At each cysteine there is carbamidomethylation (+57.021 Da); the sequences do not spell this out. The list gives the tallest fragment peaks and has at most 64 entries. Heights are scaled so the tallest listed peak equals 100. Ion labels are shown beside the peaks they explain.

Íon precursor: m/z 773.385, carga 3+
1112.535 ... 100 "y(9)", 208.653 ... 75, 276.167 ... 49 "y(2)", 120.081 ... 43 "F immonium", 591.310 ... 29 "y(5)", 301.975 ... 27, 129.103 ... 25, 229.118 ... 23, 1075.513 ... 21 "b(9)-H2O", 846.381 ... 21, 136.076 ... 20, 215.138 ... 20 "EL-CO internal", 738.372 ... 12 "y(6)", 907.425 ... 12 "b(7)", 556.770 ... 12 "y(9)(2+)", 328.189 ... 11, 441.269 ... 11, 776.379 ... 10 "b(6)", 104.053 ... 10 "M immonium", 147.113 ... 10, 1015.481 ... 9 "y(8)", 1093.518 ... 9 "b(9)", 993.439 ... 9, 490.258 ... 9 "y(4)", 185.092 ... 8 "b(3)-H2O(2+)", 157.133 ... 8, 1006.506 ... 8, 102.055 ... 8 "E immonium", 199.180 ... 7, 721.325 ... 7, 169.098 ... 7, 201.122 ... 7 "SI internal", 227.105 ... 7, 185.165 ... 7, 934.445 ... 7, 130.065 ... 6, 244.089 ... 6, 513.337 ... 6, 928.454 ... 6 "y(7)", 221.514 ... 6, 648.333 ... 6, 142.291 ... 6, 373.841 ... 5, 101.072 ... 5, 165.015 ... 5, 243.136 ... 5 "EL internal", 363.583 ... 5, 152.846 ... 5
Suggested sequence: KEELFEMVSIPSW[+3.9949]FTVDTR
Certainty: fairly high
Modifications: oxidation to kynurenine on W13
Bond coverage: 10 of 18
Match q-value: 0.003

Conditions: The sample was sourced from Arabidopsis thaliana. Sample conditions: strain: Columbia-0; genotype: wild type. Digestion enzyme: trypsin. Acquisition details: instrument Q Exactive HF, fragmentation HCD.